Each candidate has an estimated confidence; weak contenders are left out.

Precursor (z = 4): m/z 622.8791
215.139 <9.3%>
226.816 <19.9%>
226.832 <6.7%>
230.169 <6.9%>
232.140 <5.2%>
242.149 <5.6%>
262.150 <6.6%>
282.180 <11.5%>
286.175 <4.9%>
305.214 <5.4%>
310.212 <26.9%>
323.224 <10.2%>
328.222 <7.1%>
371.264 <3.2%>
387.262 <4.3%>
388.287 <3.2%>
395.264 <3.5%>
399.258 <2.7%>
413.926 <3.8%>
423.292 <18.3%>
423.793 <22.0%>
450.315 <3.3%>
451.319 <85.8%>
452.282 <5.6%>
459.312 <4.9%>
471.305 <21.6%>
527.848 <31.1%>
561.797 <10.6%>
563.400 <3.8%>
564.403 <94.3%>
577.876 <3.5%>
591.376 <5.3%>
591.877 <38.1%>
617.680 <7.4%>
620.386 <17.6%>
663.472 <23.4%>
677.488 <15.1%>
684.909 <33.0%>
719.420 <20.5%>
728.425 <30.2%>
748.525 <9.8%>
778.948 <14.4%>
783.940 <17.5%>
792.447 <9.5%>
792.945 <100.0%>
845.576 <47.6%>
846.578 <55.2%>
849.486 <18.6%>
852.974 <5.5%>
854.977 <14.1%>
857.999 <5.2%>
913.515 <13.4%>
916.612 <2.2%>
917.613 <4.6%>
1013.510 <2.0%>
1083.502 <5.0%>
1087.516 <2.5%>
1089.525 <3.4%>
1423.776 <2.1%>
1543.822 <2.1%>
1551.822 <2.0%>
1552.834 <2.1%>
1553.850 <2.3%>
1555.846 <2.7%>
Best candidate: (tmtpro)-K(tmtpro)GFLQGESEIQVLK(tmtpro) (0.99)
PTMs: a TMTpro tag on the N-terminus, a TMTpro tag on K1 and a TMTpro tag on K14 | Chemical formula: C95[13C]21H193N21[15N]6O31 | Calculated mass: 2487.4882 Da | Precursor mass error: -0.4 ppm | Explained intensity: 56% | Source protein: ABC-type transporter, ATP-binding protein (Bd0341, Q6MQW2) | Location: 10-23 | Neutral mass: 2487.487 Da
Fragment ions: y1 at 451.32, y2 at 564.40, y3 at 663.47, b3++ at 471.31, b4++ at 527.85, b5++ at 591.88, b6++ at 620.39, b7++ at 684.91, b8++ at 728.43, b9++ at 792.95, b10++ at 849.49, b11++ at 913.52, b8-H2O++ at 719.42, b9-H2O++ at 783.94, int. LQ at 242.15, intact tag at 305.21

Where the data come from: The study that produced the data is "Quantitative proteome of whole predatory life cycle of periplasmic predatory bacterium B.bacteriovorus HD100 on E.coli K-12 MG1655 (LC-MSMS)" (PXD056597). The sample comes from Bdellovibrio bacteriovorus HD100. Sample details: strain: HD100 and K-12 MG1655; material: cell pellet; genotype: wild type; medium: Ca/HEPES buffer. Peptides were produced with trypsin as the protease. Instrument: Orbitrap Fusion Lumos.